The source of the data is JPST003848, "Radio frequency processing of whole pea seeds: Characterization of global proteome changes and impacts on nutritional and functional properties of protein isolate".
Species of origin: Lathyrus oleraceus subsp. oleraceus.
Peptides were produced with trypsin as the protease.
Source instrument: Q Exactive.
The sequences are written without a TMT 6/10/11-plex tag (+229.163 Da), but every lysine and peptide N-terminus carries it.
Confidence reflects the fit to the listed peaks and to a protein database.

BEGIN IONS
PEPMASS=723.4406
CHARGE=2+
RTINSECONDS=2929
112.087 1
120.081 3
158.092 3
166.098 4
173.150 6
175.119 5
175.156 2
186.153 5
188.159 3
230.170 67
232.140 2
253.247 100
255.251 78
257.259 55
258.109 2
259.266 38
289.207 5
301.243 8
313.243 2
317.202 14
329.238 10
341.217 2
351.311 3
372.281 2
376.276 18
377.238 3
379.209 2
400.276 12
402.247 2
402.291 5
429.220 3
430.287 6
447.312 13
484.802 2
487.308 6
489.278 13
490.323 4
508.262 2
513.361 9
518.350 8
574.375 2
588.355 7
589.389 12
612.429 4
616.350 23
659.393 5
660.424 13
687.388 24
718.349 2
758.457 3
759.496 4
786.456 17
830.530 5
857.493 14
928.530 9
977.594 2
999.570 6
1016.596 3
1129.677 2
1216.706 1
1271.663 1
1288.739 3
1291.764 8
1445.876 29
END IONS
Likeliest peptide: SLGEAVAAAAK
Probability correct: 99%
Could also be: none in contention
Mods: only the fixed ones | Molecular formula: C58[13C]8H114N14[15N]2O19 | Mass error: +0.8 ppm | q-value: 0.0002 | From protein: Leucine aminopeptidase 1 (KIW84_010593, A0A9D4YLM9) | Residues: 167-177 | Neutral mass: 1444.867 Da | Order not shown by the fragments: none
Ion assignments:
y_1	376.28
y_2	447.31
y_3	518.35
y_4	589.39
y_5	660.42
y_6	759.50
y_7	830.53
y_9	1016.60
y_10	1129.68
b_1	317.20
b_2	430.29
b_3	487.31
b_4	616.35
b_5	687.39
b_6	786.46
b_7	857.49
b_8	928.53
b_9	999.57
a_1	289.21
a_2	402.29
a_4	588.36
a_5	659.39
a_6	758.46
p	1445.88
int. GEA	258.11
intact tag	230.17